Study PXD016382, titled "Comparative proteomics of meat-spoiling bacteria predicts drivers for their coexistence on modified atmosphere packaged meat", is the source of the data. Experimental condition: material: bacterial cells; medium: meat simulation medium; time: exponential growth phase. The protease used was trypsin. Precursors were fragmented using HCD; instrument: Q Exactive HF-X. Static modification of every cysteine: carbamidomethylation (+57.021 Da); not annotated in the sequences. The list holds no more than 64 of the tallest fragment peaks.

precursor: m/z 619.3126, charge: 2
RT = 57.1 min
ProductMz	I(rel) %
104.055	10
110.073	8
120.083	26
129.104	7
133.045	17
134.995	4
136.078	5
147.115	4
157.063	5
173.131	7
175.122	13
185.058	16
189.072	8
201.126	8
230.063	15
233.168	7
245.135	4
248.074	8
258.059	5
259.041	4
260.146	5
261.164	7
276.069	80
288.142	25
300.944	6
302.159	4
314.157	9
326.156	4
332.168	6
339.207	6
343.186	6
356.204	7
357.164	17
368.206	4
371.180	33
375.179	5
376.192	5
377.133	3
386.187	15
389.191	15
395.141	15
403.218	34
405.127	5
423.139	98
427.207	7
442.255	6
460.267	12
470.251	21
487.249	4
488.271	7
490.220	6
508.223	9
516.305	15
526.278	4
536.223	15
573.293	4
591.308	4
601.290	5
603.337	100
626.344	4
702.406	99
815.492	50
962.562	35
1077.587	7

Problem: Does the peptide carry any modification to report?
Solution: No, none to report.

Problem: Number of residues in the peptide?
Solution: 10 residues in total.

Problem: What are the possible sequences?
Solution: CDFLVSLPMR
Match probability: 90%
Alternative assignments: none in contention

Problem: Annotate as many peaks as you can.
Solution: 104.06 (immonium M), 120.08 (immonium F), 133.05 (a1), 173.13 (int(SL-CO)), 175.12 (y1), 201.13 (int(SL)), 233.17 (int(FL-CO)), 248.07 (a2), 258.06 (b2-H2O), 261.16 (int(FL)), 276.07 (b2), 376.19 (int(DFL)), 395.14 (a3), 403.22 (y3), 405.13 (b3-H2O), 423.14 (b3), 516.31 (y4), 536.22 (b4), 603.34 (y5), 702.41 (y6), 815.49 (y7), 962.56 (y8), 1077.59 (y9)